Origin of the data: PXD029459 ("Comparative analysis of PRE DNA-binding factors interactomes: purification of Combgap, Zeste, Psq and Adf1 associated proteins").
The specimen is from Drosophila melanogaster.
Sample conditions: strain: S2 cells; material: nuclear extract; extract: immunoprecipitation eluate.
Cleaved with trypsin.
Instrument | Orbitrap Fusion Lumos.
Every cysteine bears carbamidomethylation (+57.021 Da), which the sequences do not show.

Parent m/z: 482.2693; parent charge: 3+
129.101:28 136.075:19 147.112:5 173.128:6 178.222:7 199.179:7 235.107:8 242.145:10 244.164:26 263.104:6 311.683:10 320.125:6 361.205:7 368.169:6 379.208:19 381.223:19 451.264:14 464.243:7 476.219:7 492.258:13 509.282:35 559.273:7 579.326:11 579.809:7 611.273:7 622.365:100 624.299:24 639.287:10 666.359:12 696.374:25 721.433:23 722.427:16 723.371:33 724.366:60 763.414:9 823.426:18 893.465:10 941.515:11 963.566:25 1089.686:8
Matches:
#1 LKDFGYVLQHPK (very strong, 99%)
Precursor error: -0.9 ppm
Backbone bonds with an ion: 8 of 11
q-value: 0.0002
Precursor neutral mass: 1443.786 Da
Residues the ladder does not order: K2-F4, G5-Y6
Fragment matches:
147.11 y1
244.16 y2
381.22 y3
509.28 y4
622.37 y5
311.68 y5^2
721.43 y6
941.52 y8
666.36 y11^2
724.37 b6
823.43 b7
129.10 y1-H2O
492.26 y4-NH3
235.11 internal DF-CO
263.10 internal DF
320.13 internal DFG
379.21 internal LQH
136.08 immonium Y